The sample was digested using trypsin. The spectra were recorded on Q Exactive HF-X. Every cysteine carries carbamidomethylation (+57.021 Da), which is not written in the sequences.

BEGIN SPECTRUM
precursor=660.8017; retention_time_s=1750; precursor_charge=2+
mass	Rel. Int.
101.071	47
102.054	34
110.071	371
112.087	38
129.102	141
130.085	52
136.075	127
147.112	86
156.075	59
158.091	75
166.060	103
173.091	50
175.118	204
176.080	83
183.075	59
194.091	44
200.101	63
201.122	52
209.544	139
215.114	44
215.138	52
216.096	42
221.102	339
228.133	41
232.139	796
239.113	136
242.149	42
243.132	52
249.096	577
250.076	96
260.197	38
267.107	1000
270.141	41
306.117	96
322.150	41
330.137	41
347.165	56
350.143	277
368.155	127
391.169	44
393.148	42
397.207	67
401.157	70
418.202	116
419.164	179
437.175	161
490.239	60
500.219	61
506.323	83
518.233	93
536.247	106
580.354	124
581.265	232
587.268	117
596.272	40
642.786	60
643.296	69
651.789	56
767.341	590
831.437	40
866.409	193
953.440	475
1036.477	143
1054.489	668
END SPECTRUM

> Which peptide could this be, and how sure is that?
EHTSVWYADGR
Est. probability: 0.99
Also possible: none close

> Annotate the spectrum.
102.054 a1, 110.071 imm. H, 112.087 imm. R-NH3, 136.075 imm. Y, 158.091 y1-NH3, 175.118 y1, 215.114 y2-NH3, 232.139 y2, 239.113 a2, 249.096 b2-H2O, 267.107 b2, 330.137 y3-NH3, 347.165 y3, 350.143 b3-H2O, 368.155 b3, 418.202 y4, 437.175 b4-H2O, 536.247 b5-H2O, 581.265 y5, 587.268 y10-H2O++, 596.272 y10++, 651.789 precursor-H2O++, 767.341 y6, 866.409 y7, 953.440 y8, 1036.477 y9-H2O, 1054.489 y9

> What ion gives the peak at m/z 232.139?
m/z 232.139 corresponds to y2, i.e. the last 2 residues (GR), charge 1+.

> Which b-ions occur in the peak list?
b2 and b3.

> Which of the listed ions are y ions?
y1, y2, y3, y4, y5, y6, y7, y8, y9 and y10.

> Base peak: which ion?
m/z 267.107 is due to b2, that is, the first 2 residues (EH), charge 1+.